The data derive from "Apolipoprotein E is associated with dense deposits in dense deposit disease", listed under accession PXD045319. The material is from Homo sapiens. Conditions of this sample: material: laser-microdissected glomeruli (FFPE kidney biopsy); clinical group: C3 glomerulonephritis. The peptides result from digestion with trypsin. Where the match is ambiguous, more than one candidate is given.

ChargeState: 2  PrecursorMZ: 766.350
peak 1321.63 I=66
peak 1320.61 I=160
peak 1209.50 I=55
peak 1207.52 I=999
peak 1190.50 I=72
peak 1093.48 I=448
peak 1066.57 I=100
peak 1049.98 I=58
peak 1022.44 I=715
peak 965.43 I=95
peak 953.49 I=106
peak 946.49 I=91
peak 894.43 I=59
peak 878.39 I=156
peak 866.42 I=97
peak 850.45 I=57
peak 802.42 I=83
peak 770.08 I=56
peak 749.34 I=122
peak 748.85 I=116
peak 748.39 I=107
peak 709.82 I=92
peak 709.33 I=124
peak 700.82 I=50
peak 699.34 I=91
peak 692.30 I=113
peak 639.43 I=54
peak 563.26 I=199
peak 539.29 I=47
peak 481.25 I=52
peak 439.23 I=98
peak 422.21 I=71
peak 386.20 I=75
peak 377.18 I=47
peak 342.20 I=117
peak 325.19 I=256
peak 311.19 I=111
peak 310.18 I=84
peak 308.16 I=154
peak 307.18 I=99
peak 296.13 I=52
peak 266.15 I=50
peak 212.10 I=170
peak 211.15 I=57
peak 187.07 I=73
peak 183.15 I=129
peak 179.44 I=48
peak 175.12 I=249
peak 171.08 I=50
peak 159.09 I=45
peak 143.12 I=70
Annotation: 159.09 immonium W; 175.12 y1; 183.15 PL-CO internal; 211.15 PL internal; 212.10 b2; 307.18 b3-H2O; 308.16 b3-NH3; 325.19 b3; 377.18 y3; 422.21 b4-NH3; 439.23 b4; 563.26 y4; 692.30 y5; 700.82 y12-NH3++; 709.33 y12++; 878.39 y6; 965.43 y7; 1022.44 y8; 1093.48 y9; 1190.50 y10-NH3; 1207.52 y10; 1320.61 y11
Assignment: NPLNAGSWEWSDR - 99%
PTMs: none | Formula: C67H94N20O22 | Calculated monoisotopic mass: 1530.6852 Da | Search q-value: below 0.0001 | Taxon: Homo sapiens